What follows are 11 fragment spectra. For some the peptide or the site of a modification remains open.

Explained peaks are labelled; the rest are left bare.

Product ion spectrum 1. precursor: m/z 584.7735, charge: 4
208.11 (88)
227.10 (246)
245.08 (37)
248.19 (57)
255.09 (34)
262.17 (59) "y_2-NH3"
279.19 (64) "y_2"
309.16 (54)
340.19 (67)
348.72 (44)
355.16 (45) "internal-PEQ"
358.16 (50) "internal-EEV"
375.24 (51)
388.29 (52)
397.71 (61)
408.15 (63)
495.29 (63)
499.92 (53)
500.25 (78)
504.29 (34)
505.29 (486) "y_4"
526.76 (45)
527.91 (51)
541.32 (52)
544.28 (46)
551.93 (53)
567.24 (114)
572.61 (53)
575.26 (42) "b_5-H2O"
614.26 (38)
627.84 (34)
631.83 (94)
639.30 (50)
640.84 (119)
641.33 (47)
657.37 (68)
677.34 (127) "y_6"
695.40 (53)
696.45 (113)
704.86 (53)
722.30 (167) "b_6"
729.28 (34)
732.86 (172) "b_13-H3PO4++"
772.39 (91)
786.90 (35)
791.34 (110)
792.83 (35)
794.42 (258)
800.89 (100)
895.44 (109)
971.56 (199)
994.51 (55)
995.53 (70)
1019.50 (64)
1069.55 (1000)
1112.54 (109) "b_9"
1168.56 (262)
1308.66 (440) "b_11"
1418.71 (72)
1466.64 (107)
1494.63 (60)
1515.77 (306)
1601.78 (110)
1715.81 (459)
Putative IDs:
1. GDR(+6)EEEVER(+6)PVSS(ph)PGDPEQK(+4) - fair
2. GDR(+6)EEEVER(+6)PVS(ph)SPGDPEQK(+4) - speculative
The site of the modification is ambiguous.

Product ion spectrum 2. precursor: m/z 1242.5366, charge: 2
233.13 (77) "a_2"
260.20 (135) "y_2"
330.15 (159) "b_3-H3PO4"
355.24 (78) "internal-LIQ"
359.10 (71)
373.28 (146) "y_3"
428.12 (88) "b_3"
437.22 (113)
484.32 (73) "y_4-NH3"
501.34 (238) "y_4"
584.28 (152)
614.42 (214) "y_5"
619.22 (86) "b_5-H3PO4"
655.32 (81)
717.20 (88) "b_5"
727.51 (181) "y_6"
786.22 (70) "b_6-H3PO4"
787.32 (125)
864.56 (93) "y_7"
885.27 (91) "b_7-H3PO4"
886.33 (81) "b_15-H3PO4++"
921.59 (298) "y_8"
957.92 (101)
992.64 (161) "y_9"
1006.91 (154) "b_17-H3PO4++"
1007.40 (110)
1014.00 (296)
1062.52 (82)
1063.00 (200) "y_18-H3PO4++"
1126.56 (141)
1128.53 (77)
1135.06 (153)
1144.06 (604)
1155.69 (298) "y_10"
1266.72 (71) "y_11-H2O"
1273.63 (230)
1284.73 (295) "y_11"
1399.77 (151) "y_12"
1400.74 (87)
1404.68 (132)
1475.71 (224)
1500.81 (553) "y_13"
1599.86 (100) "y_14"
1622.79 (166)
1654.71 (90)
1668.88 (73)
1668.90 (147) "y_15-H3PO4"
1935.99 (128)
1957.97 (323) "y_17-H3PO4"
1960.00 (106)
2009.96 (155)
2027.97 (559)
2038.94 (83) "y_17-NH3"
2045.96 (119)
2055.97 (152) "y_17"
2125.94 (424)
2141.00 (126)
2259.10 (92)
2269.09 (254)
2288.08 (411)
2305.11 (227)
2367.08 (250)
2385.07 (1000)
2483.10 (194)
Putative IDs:
1. YPS(ph)C(cam)ES(ph)VTDEYAGHLIQILK isolated at M+1 - firm
Modifications: phosphorylation on S3, carbamidomethylation on C4 and phosphorylation on S6

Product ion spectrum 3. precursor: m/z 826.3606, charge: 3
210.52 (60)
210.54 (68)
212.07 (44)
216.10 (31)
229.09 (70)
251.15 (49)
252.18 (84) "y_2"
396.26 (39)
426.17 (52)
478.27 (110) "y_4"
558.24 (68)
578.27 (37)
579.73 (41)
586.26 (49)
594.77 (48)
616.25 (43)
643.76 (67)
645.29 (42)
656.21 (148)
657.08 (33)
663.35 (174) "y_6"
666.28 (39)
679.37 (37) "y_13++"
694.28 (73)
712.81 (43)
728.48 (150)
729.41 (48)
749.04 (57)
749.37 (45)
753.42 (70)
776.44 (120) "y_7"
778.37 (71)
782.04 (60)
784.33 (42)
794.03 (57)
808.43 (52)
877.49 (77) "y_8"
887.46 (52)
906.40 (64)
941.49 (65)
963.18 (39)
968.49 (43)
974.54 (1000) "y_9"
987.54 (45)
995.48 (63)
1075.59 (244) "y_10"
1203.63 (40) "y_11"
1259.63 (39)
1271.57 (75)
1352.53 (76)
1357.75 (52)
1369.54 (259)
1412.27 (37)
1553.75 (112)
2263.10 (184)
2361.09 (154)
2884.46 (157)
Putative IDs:
1. SS(ph)PVNNHHS(ph)PGQTPTLGQPEAR(+6) - tentative
2. S(ph)SPVNNHHS(ph)PGQTPTLGQPEAR(+6) - speculative
3. S(ph)S(ph)PVNNHHSPGQTPTLGQPEAR(+6) - speculative
The site of the modification is ambiguous.

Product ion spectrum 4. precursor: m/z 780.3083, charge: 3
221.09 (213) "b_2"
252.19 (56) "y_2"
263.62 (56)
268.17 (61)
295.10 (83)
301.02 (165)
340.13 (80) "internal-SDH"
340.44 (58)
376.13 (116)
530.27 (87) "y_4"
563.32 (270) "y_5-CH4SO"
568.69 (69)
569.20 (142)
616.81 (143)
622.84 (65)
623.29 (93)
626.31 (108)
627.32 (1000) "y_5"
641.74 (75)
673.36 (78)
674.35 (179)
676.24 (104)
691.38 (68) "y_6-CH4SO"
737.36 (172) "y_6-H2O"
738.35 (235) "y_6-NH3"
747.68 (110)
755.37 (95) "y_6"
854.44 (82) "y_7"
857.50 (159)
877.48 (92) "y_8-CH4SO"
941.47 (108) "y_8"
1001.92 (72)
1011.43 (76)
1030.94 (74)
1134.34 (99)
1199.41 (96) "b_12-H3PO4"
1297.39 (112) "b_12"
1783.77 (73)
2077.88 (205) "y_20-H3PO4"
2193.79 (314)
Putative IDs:
1. YGGDSDHPS(ph)DGETSVQPM(ox)MTK(+4) - speculative
2. YGGDS(ph)DHPSDGETSVQPMM(ox)TK(+4) - speculative
3. YGGDS(ph)DHPSDGETSVQPM(ox)MTK(+4) - speculative
The site of the modification is ambiguous.

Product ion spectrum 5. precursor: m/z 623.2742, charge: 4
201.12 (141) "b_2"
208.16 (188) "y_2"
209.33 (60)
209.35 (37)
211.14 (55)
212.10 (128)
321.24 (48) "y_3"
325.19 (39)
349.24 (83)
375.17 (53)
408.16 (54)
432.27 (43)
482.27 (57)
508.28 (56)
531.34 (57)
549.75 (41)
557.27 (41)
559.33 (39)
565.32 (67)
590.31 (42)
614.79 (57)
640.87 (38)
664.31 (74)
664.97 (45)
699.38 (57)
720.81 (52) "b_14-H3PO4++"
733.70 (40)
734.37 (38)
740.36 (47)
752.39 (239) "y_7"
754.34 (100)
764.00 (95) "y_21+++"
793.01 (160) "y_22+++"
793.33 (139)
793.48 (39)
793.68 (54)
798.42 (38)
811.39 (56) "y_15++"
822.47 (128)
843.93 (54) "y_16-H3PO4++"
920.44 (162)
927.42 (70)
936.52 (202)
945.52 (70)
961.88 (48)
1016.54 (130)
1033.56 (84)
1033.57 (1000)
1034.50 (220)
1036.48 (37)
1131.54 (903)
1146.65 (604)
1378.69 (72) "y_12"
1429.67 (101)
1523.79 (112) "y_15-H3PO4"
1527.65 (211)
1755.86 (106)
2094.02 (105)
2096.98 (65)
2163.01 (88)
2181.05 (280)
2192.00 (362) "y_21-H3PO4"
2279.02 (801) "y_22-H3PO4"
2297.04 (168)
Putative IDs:
1. LSGGSHS(ph)YGGES(ph)PR(+6)LSPC(cam)SSIGK(+4) - speculative
2. LSGGS(ph)HSYGGES(ph)PR(+6)LSPC(cam)SSIGK(+4) - speculative
3. LSGGSHS(ph)YGGESPR(+6)LS(ph)PC(cam)SSIGK(+4) - speculative
4. LSGGS(ph)HSYGGESPR(+6)LS(ph)PC(cam)SSIGK(+4) - speculative
The site of the modification is ambiguous.

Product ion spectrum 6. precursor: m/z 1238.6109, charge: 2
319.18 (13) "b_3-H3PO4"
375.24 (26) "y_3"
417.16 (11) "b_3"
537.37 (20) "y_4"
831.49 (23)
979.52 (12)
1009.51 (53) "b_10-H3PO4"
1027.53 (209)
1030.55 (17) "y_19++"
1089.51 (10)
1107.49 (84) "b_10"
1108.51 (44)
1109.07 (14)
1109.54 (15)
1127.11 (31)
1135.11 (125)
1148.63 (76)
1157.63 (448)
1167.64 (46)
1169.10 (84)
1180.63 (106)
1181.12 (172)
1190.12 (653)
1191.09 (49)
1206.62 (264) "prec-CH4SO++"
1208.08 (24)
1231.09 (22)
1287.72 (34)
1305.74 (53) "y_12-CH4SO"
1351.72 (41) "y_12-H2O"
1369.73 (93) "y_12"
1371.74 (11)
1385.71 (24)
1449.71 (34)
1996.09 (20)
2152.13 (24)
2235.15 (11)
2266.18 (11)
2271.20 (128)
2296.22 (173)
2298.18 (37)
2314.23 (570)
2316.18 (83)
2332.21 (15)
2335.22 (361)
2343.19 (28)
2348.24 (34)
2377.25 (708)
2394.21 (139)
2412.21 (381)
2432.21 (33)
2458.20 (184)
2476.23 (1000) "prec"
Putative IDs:
1. SR(+6)S(ph)PGPPQVDGTPTM(ox)SLER(+6)PPR(+6) - tentative
2. S(ph)R(+6)SPGPPQVDGTPTM(ox)SLER(+6)PPR(+6) - speculative
The site of the modification is ambiguous.

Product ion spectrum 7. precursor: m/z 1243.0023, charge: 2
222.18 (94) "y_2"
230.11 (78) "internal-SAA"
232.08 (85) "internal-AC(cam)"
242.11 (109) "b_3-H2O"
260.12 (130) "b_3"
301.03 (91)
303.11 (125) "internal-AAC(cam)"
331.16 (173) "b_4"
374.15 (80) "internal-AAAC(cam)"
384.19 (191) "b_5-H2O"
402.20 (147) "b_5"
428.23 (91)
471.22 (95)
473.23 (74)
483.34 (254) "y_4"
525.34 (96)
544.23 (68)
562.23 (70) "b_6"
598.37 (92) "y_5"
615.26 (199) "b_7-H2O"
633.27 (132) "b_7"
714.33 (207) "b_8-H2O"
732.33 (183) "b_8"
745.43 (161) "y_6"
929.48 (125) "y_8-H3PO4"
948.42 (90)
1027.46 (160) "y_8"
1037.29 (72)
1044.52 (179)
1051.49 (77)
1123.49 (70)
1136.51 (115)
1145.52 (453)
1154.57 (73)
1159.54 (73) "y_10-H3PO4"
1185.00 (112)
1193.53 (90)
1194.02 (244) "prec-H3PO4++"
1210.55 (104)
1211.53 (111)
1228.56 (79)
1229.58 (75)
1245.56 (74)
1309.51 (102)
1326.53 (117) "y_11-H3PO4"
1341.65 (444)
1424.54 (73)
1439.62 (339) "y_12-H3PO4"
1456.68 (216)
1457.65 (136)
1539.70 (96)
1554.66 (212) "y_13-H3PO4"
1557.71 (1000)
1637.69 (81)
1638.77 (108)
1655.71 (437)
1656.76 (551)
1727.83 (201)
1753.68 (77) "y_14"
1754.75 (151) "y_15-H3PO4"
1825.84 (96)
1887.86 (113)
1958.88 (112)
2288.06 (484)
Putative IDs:
1. TSAAAC(cam)AVTDLS(ph)DDS(ph)DFDEK(+4)AK(+4) - firm
Modifications: carbamidomethylation on C6, phosphorylation on S12, phosphorylation on S15, a SILAC label on K20 and a SILAC label on K22 | Mass error: +0.3 ppm

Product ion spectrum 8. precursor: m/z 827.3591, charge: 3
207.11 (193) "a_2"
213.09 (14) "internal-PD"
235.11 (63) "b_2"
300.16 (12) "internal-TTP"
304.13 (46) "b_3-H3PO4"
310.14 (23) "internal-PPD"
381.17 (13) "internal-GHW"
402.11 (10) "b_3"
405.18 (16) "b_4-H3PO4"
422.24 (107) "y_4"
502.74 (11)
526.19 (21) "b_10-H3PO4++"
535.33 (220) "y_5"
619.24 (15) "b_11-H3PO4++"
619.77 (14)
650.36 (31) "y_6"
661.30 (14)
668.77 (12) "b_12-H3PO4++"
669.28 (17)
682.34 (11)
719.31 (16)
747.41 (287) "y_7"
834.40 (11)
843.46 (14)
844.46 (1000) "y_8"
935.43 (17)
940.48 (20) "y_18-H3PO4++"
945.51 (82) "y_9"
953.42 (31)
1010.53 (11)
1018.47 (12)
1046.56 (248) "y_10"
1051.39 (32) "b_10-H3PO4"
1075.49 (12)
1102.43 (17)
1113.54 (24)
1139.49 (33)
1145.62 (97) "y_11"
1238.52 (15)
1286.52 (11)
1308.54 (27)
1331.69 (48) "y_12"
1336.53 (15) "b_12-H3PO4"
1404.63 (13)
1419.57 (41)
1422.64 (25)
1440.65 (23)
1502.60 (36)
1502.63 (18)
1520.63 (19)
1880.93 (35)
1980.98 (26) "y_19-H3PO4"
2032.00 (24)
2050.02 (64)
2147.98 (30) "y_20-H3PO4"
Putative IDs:
1. SFS(ph)TGS(ph)DLGHWVTTPPDIPGSR(+6) - good
2. S(ph)FSTGS(ph)DLGHWVTTPPDIPGSR(+6) - speculative
The site of the modification is ambiguous.
Modifications: phosphorylation on S3, phosphorylation on S6 and a heavy SILAC label on R22 | Mass error: +0.0 ppm

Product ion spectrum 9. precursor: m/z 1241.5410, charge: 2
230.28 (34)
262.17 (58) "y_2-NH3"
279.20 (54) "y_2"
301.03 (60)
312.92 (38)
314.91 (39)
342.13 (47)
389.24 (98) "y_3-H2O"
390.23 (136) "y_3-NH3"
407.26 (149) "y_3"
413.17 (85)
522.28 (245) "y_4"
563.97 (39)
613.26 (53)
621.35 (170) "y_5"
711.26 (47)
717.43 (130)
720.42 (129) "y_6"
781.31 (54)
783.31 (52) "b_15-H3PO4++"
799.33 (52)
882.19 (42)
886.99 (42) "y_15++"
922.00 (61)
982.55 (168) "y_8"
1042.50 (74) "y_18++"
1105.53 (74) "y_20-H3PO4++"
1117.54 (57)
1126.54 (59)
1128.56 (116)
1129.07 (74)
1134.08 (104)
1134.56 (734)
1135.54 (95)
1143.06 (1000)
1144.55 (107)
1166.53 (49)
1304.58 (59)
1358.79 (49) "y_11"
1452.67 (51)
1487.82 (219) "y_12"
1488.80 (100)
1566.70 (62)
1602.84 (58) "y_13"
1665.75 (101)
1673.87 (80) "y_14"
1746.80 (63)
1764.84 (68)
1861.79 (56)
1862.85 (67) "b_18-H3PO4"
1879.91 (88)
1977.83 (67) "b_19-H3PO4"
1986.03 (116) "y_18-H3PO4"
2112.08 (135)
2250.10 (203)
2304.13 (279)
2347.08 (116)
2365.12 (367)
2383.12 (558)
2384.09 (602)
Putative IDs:
1. SSGS(ph)GS(ph)SVADER(+6)VDYVVVDQQK(+4) - speculative
2. SSGS(ph)GSS(ph)VADER(+6)VDYVVVDQQK(+4) - speculative
3. S(ph)SGSGSS(ph)VADER(+6)VDYVVVDQQK(+4) - speculative
4. S(ph)SGSGS(ph)SVADER(+6)VDYVVVDQQK(+4) - speculative
The site of the modification is ambiguous.

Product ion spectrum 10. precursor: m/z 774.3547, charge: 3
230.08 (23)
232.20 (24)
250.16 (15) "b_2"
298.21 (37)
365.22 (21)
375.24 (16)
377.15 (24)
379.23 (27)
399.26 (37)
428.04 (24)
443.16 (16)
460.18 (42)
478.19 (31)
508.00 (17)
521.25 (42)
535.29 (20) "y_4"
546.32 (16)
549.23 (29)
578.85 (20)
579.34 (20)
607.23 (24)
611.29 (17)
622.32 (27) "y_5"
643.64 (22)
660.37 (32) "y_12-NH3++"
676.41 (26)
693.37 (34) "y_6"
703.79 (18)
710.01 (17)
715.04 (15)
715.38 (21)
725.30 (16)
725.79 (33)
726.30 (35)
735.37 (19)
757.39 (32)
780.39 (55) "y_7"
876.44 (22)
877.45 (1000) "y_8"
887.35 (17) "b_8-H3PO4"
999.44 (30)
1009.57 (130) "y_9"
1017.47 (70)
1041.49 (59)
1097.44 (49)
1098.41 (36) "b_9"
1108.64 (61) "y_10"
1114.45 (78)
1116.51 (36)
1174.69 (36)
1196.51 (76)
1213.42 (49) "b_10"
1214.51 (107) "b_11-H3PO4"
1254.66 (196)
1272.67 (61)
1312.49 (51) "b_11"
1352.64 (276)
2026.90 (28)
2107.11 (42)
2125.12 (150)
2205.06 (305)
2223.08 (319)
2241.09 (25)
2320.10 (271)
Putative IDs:
1. SR(+6)S(ph)GS(ph)SQELDVK(+4)PSASPQER(+6) - speculative
2. SR(+6)S(ph)GSS(ph)QELDVK(+4)PSASPQER(+6) - speculative
3. SR(+6)SGS(ph)S(ph)QELDVK(+4)PSASPQER(+6) - speculative
4. S(ph)R(+6)SGSS(ph)QELDVK(+4)PSASPQER(+6) - speculative
The site of the modification is ambiguous.

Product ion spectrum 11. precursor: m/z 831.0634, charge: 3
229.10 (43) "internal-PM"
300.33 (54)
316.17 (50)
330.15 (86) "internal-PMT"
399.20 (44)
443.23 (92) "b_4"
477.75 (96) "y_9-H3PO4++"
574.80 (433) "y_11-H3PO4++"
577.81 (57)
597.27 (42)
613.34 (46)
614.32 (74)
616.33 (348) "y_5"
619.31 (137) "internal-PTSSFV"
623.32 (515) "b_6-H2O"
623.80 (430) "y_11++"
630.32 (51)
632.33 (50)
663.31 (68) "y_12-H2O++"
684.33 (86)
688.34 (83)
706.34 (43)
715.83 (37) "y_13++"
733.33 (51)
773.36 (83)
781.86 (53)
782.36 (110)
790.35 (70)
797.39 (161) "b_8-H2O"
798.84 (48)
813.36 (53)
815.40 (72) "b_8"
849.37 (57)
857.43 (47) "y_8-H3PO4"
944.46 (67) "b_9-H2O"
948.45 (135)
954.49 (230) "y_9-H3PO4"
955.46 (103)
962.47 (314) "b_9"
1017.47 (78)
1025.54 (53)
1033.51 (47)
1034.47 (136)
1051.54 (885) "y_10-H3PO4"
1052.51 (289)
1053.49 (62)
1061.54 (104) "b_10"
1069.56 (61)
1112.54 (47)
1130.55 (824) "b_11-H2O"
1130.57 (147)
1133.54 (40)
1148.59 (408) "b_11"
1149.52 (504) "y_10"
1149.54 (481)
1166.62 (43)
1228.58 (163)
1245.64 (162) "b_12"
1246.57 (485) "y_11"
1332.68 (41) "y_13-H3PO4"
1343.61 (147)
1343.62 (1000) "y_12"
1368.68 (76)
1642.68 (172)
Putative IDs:
1. IPMTPTSSFVSPPPPTAS(ph)PHSNR(+6) - fair
2. IPMTPTSSFVSPPPPT(ph)ASPHSNR(+6) - speculative
The site of the modification is ambiguous.

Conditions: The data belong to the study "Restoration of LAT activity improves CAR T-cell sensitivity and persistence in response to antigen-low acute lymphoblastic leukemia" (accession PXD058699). Biological source: Homo sapiens. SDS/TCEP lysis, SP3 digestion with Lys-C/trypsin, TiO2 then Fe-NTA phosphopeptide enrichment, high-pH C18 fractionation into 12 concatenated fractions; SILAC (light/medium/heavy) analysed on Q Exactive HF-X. Proteolytic enzyme: trypsin. Which instrument? Q Exactive HF-X. The software merged each recognised isotope cluster into one peak at charge 1.